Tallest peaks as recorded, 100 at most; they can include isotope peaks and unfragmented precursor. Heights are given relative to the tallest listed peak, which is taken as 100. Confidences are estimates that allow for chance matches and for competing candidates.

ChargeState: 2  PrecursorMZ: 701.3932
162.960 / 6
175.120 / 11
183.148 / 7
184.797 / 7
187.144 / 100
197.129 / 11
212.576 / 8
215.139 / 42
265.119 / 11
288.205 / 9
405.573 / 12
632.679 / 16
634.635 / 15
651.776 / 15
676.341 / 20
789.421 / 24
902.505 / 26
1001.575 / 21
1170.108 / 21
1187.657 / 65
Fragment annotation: 175.120 [y1], 187.144 [a2], 197.129 [b2-H2O], 215.139 [b2], 288.205 [y2], 676.341 [y5], 789.421 [y6], 902.505 [y7], 1001.575 [y8], 1187.657 [y10]
Proposed peptide: TLADVLIQEMIR 99%
Mods: none
Monoisotopic mass: 1400.7697 Da
Mass error: +1.5 ppm
Matched intensity: 74%
Neutral mass: 1400.772 Da

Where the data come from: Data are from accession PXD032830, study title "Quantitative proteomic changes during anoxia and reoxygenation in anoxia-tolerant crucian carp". Experimental condition: organism: Carassius carassius. The digesting enzyme was trypsin. Data acquired on Q Exactive.